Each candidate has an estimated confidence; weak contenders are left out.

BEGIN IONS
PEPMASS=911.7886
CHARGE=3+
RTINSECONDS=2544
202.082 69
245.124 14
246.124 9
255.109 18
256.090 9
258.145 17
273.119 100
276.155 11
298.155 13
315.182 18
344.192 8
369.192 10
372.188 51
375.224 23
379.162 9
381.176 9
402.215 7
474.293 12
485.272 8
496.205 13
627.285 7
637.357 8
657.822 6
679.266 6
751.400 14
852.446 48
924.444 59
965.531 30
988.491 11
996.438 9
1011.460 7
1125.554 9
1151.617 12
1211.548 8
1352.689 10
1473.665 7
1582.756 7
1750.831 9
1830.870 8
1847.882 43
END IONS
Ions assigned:
- 276.155: y2
- 375.224: y3
- 474.293: y4
- 637.357: y5
- 751.400: y6
- 852.446: y7
- 965.531: y8
- 1352.689: y12
- 1750.831: y16
- 1847.882: y17
- 924.444: y17 2+
- 988.491: y18 2+
- 202.082: b2
- 273.119: b3
- 372.188: b4
- 485.272: b5
- 1151.617: b11
- 1582.756: b16
- 258.145: y2-H2O
- 1830.870: y17-NH3
- 255.109: b3-H2O
- 256.090: b3-NH3
- 245.124: a3
- 344.192: a4
- 315.182: internal WK
- 379.162: internal TNY
- 381.176: internal PPAD
- 402.215: internal SWK
- 496.205: internal PPADD
Interpretation: NSAVISWKPPADDGGSWITNYVVEK (prob. 99%)
Elemental formula: C124H185N31O39
Theoretical neutral mass: 2732.3446 Da
Precursor mass error: -0.2 ppm
Share of listed intensity explained: 88%
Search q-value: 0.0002
Residues the ladder does not order: N1-S2, S6-W7, P10-A11, G14-S16, E24-K25

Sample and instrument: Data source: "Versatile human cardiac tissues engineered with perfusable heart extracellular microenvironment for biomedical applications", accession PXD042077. Source species: Sus scrofa domesticus. Sample conditions: material: decellularized heart extracellular matrix hydrogel. Digestion enzyme: trypsin. These are HCD spectra acquired on Q Exactive HF.